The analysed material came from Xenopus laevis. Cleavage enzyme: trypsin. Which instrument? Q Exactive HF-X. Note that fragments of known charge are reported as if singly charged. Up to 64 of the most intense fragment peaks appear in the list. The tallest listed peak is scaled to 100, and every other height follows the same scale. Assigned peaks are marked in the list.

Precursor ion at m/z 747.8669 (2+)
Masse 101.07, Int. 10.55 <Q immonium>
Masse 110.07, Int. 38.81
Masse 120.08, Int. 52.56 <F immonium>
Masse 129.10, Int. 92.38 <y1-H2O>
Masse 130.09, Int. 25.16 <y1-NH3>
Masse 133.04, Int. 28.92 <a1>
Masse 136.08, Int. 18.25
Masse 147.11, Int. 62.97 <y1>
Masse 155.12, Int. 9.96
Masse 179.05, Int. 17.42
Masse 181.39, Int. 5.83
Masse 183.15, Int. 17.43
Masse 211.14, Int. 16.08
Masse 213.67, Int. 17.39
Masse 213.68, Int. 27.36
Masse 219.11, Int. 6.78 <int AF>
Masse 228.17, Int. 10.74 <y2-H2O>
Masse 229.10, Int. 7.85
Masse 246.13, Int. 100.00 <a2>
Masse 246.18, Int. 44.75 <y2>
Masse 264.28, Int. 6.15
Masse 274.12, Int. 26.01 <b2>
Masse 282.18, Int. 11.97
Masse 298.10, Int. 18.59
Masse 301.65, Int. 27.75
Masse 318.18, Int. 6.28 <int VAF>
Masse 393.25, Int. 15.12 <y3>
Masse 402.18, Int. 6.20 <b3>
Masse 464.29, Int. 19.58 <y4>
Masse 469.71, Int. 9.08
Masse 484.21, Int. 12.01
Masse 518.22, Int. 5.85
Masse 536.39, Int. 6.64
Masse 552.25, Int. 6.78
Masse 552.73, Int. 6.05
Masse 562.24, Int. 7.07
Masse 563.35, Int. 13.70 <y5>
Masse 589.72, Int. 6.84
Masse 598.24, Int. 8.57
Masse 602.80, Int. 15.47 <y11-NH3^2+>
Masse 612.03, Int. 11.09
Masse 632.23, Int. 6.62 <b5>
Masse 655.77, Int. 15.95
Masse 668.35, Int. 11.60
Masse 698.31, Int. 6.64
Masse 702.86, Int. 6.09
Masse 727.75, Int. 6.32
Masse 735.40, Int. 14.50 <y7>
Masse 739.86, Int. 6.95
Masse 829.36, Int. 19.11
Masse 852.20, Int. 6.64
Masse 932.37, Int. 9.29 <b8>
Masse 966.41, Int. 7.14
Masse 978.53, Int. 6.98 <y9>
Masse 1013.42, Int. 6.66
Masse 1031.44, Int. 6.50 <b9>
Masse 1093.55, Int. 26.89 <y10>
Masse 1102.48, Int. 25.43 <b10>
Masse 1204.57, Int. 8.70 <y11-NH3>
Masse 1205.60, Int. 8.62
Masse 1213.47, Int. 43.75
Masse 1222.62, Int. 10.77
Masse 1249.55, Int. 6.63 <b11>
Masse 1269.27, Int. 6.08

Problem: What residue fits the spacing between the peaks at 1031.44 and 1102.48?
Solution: Gap 71.04: alanine (A), residue mass 71.04.

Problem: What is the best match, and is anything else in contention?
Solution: C(cam)LQDDKGDVAFVK, 99%

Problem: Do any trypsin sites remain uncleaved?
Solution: Total missed: 1 (after K6).